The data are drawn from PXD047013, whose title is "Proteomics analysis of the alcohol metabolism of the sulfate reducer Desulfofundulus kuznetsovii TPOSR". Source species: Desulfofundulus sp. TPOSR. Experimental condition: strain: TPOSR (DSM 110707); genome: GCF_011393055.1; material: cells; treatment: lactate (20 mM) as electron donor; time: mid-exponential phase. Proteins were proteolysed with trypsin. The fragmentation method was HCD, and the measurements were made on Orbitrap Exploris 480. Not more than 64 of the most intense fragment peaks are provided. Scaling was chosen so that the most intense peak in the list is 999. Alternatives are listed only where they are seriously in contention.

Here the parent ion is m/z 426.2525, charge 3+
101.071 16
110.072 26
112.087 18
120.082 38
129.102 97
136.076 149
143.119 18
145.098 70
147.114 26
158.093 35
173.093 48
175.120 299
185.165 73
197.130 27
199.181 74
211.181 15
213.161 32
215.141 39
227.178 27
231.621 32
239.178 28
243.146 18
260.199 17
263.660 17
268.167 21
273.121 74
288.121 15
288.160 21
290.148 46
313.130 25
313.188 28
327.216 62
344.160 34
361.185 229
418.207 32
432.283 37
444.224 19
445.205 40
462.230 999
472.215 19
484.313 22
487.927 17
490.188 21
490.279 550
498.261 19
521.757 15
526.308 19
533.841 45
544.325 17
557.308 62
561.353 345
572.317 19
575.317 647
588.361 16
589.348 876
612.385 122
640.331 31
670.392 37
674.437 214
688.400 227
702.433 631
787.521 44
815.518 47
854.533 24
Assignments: 175.120 -> y1 +R; 290.148 -> y2 +D; 361.185 -> y3 +A; 462.230 -> y4 +T; 231.621 -> y4++; 575.317 -> y5 +I; 288.160 -> y5++; 688.400 -> y6 +L; 327.216 -> b3 +RVA; 490.279 -> b4 +Y; 589.348 -> b5 +V; 702.433 -> b6 +L; 815.518 -> b7 +I; 158.093 -> y1-NH3; 273.121 -> y2-NH3; 344.160 -> y3-NH3; 444.224 -> y4-H2O; 445.205 -> y4-NH3; 557.308 -> y5-H2O; 670.392 -> y6-H2O; 572.317 -> b5-NH3; 561.353 -> a5; 674.437 -> a6; 787.521 -> a7; 145.098 -> int(TA-CO); 173.093 -> int(TA); 185.165 -> int(VL-CO); 197.130 -> int(IT-H2O); 199.181 -> int(LI-CO); 213.161 -> int(VL); 215.141 -> int(IT); 227.178 -> int(LI); 288.121 -> int(TAD); 112.087 -> imm. R-NH3; 136.076 -> imm. Y
Hits:
1. RVAYVLITADR (prob. 99%)
Monoisotopic mass: 1275.7299 Da | Precursor mass error: +4.5 ppm | Matched intensity: 88% | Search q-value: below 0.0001 | Source protein: ATP synthase gamma chain (atpG, A0A1M6HNZ6) | Residues: 75-85 | Order not shown by the fragments: R1-A3